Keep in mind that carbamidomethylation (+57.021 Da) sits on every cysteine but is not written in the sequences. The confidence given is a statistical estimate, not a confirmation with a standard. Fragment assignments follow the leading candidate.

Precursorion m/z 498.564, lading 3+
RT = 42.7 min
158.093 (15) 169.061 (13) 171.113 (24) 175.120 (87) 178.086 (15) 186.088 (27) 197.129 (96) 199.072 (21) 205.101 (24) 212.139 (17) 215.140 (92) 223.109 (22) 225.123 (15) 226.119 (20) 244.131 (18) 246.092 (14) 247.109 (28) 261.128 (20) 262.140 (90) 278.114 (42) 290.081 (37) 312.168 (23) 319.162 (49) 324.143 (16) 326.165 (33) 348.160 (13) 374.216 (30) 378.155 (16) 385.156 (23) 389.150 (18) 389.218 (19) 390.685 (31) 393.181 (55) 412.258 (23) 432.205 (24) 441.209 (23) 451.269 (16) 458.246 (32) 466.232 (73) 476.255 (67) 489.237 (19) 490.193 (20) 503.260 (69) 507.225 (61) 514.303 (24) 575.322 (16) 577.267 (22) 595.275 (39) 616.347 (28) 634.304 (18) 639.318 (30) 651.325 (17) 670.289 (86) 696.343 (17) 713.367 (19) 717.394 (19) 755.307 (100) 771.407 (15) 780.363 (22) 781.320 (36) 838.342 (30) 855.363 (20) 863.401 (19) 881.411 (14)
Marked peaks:
262.140: y2
393.181: y3
507.225: y4
670.289: y5
855.363: y7
476.255: b4
639.318: b5
696.343: b6
244.131: y2-18
490.193: y4-17
781.320: y6-17
838.342: y7-17
212.139: b2-64
412.258: b4-64
458.246: b4-18
575.322: b5-64
348.160: internal M[Oxidation]LS
Proposed peptide: KM[Oxidation]LSYGQYNMDK
ID confidence: 99%
Modified residues: oxidation on M2
Molecular formula: C64H100N16O21S2
Monoisotopic mass: 1492.6690 Da
Share of listed intensity explained: 30%
Bond coverage: 7 of 11
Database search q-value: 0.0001
Order not fixed by the main ion series: K1-S4, D11-K12

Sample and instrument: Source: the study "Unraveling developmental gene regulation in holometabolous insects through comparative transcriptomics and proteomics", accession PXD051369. The biological material was derived from Bombyx mori. Sample details: material: whole animal; time: pupa, day 3 post-pupation; stage: pupa. The proteins had been digested by trypsin. Measured on Orbitrap Exploris 480 (HCD).